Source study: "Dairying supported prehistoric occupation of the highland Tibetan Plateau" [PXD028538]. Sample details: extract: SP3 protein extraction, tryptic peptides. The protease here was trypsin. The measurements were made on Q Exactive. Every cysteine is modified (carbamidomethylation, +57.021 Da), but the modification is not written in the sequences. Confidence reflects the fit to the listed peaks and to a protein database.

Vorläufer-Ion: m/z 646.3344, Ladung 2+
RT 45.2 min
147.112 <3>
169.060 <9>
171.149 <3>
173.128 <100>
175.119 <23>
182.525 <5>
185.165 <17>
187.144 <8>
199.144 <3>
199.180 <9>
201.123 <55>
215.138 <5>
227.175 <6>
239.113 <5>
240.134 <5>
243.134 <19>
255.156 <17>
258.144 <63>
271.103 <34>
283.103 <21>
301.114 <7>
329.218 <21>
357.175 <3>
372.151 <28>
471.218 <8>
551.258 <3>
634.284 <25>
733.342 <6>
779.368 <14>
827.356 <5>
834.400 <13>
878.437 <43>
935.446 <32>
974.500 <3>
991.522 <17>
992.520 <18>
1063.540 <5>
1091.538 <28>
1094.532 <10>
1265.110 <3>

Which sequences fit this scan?
SLGVTTVYVTHD
Confidence: 90%

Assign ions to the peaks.
- y(2), 271.103
- y(3), 372.151
- y(4), 471.218
- y(5), 634.284
- y(7), 834.400
- y(8), 935.446
- y(10), 1091.538
- b(2), 201.123
- b(3), 258.144
- b(3)-H2O, 240.134
- a(2), 173.128
- internal TH, 239.113

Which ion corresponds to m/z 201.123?
Ion b(2) is the peak at m/z 201.123: the first 2 residues (SL), charge 1+.

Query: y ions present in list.
y2, y3, y4, y5, y7, y8 and y10.

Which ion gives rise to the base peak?
m/z 173.128 is identified as a(2), representing the first 2 residues (SL), charge 1+, minus CO.